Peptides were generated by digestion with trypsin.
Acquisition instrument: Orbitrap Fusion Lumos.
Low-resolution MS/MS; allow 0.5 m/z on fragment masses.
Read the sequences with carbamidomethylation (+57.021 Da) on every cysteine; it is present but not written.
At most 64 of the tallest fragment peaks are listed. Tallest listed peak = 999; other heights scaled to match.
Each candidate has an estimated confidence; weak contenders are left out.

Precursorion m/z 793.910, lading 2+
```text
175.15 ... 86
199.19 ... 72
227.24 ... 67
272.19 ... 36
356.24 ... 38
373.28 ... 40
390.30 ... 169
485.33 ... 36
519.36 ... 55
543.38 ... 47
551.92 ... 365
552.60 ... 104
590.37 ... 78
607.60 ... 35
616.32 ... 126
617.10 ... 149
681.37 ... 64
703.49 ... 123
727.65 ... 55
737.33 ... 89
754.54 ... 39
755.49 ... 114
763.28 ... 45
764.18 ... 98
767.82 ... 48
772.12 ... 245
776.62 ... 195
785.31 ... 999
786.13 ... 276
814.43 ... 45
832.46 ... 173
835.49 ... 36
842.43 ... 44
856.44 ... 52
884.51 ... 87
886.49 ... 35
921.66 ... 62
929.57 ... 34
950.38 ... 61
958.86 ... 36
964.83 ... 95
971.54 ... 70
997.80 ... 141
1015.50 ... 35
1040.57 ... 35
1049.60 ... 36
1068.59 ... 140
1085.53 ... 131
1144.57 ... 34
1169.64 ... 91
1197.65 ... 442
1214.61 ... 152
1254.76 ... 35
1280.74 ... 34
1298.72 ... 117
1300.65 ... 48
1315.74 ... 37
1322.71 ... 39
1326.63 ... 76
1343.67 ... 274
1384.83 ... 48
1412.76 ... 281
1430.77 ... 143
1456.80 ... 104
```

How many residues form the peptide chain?
A total of 13 residues.

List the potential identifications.
ILEENRELAETNR [99%]

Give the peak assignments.
175.15 = y1 | 390.30 = y3 | 519.36 = y4 | 590.37 = y5 | 703.49 = y6 | 832.46 = y7 | 551.92 = y9++ | 616.32 = y10++ | 227.24 = b2 | 356.24 = b3 | 485.33 = b4 | 755.49 = b6 | 884.51 = b7 | 1068.59 = b9 | 1197.65 = b10 | 1298.72 = b11 | 1412.76 = b12 | 272.19 = y2-NH3 | 373.28 = y3-NH3 | 814.43 = y7-H2O | 971.54 = y8-NH3 | 1085.53 = y9-NH3 | 1214.61 = y10-NH3 | 1343.67 = y11-NH3 | 1456.80 = y12-NH3 | 1280.74 = b11-H2O | 199.19 = a2 | 856.44 = a7 | 1040.57 = a9 | 1169.64 = a10 | 1384.83 = a12 | 737.33 = y12++ or b6-H2O | 785.31 = precursor-H2O++

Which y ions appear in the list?
y1, y3, y4, y5, y6, y7, y9 and y10.

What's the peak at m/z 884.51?
Ion: b7. m/z: 884.51. Corresponds to the first 7 residues (ILEENRE), charge 1+.

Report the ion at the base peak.
The peak at m/z 785.31 comes from precursor-H2O++, that is, the whole peptide after loss of water.

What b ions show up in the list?
b2, b3, b4, b6, b7, b9, b10, b11 and b12.